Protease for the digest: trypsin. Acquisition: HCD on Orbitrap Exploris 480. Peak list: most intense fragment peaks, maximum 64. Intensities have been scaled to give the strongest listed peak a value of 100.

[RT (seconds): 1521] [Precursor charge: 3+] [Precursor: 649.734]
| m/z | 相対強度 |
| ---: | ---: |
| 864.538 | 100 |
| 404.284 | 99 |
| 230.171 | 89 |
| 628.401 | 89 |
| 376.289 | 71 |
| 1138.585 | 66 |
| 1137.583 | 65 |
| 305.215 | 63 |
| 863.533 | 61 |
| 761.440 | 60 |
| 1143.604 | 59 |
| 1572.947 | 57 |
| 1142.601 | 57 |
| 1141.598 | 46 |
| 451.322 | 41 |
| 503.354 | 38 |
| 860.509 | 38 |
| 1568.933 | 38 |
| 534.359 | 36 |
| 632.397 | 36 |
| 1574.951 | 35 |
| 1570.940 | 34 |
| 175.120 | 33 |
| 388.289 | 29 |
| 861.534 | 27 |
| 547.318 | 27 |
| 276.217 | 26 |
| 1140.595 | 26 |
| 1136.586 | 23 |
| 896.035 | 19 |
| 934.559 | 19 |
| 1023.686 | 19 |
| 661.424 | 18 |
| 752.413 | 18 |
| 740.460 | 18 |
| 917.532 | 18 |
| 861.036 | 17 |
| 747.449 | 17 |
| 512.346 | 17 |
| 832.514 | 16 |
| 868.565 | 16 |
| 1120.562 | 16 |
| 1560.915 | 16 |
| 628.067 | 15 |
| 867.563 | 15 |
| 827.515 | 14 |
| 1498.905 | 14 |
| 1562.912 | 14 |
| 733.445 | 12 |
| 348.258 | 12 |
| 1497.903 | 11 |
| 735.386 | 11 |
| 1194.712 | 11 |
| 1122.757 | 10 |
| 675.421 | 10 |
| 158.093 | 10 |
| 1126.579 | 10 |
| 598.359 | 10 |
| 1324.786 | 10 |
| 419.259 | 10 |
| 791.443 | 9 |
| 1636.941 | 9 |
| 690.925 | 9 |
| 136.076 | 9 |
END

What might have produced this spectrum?
  [+304.2071]-VVEEVGK[+304.2071]M[+15.9949]K[+304.2071]: almost certain, 99%

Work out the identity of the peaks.
305.215 [tag ion]; 376.289 [a1]; 404.284 [b1]; 451.322 [y1]; 503.354 [b2]; 534.359 [y2-CH4SO]; 598.359 [y2]; 628.401 [parent-CH4SO+++]; 632.397 [b3]; 675.421 [b7++]; 733.445 [a4]; 761.440 [b4]; 832.514 [a5]; 860.509 [b5]; 917.532 [b6]; 1023.686 [y4-CH4SO]; 1122.757 [y5-CH4SO]